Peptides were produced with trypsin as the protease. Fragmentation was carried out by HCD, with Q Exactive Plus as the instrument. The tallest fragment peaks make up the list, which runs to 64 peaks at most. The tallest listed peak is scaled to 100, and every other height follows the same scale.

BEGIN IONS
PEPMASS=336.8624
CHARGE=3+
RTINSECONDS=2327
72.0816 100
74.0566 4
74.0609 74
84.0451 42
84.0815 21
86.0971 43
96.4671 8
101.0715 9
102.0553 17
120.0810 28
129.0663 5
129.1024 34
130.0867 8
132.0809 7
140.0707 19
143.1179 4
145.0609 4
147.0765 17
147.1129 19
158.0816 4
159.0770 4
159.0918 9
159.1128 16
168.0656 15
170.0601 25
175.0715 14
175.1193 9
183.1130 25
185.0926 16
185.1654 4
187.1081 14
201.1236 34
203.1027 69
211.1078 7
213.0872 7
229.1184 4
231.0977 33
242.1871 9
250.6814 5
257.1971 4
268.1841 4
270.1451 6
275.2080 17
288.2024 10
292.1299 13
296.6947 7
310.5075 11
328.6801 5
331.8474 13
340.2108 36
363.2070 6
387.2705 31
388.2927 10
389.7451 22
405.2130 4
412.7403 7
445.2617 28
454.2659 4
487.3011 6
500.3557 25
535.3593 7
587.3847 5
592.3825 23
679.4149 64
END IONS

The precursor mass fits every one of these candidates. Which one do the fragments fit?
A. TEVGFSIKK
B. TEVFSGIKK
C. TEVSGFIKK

TEVSGFIKK, option C.

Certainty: confident
Matched peaks:
72.0816,imm V
74.0609,y1++
84.0451,imm E-H2O
84.0815,imm K-NH3
86.0971,imm L/I
102.0553,imm E
120.0810,imm F
129.1024,y1-H2O
130.0867,y1-NH3
145.0609,int. SG
147.1129,y1
159.1128,int. VS-CO
187.1081,int. VS
201.1236,int. EV-CO
203.1027,a2
211.1078,int. EV-H2O
213.0872,b2-H2O
229.1184,int. EV
231.0977,b2
242.1871,int. IK
257.1971,y2-H2O
268.1841,y4++
275.2080,y2
292.1299,int. SGF
296.6947,y5++
340.2108,y6++
388.2927,y3
389.7451,y7++
405.2130,int. SGFI
445.2617,y8-H2O++
454.2659,y8++
535.3593,y4
592.3825,y5
679.4149,y6